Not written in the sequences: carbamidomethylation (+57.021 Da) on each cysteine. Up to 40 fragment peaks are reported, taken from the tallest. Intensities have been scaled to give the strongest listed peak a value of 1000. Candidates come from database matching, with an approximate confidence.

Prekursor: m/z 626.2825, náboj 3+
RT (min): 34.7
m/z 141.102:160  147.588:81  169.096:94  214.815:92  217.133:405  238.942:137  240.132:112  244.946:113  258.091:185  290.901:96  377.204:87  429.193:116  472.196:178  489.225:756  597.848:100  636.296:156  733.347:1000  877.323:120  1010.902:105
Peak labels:
489.225 y4
636.296 y5 +F
733.347 y6 +P
877.323 b7
472.196 y4-NH3
141.102 PA-CO internal
169.096 PA internal
258.091 PC internal
Match: EDQKSCEPAVPFPCGR (confidence 0.90)
Chemical formula: C78H121N23O27S2 | Calculated monoisotopic mass: 1875.8244 Da | Intensity explained: 65% | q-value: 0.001 | Specificity: one end was not made by the enzyme | Residues the ladder does not order: E1-E7, P8-V10, P13-R16

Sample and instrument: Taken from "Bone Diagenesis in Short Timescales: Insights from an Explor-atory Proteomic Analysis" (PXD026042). Organism(s): Rattus rattus. Exploratory bottom-up proteomics of rat limb bones to see how post-mortem conditions affect bone protein decay over short forensic timescales. Whole carcasses and excised fleshed limbs were exposed on a plastic surface, and defleshed bones were buried in soil. Samples were retrieved at intervals over 28 weeks, with 0-week controls. The sample: material: limb bone; extract: acid-insoluble guanidine hydrochloride extract. Protein digestion was performed with trypsin. Data were collected on Q Exactive HF.